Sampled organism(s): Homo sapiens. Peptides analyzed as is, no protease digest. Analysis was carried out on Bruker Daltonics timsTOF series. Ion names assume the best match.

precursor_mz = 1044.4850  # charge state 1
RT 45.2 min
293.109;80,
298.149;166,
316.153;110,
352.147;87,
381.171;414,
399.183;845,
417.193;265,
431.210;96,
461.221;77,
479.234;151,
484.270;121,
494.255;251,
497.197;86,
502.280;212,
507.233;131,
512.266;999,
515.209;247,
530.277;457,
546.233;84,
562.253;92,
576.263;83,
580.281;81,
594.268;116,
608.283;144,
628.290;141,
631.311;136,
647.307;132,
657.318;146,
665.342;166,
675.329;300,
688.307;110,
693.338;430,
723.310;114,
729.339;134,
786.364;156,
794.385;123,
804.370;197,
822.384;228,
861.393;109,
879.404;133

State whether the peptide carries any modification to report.
No modifications to list.

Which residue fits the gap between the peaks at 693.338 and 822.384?
The residue mass of glutamate (E) is 129.043, which matches the gap of 129.046.

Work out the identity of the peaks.
512.266: b5-H2O
399.183: b4-H2O
530.277: b5
693.338: b6
675.329: b6-H2O
417.193: b4
515.209: y4
822.384: b7
502.280: a5
804.370: b7-H2O
665.342: a6
628.290: y5
729.339: y6
879.404: b8
507.233: TLYE internal
794.385: a7
861.393: b8-H2O
352.147: y3
497.197: y4-H2O
293.109: YE internal

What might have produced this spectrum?
DVTTLYEGF [99%]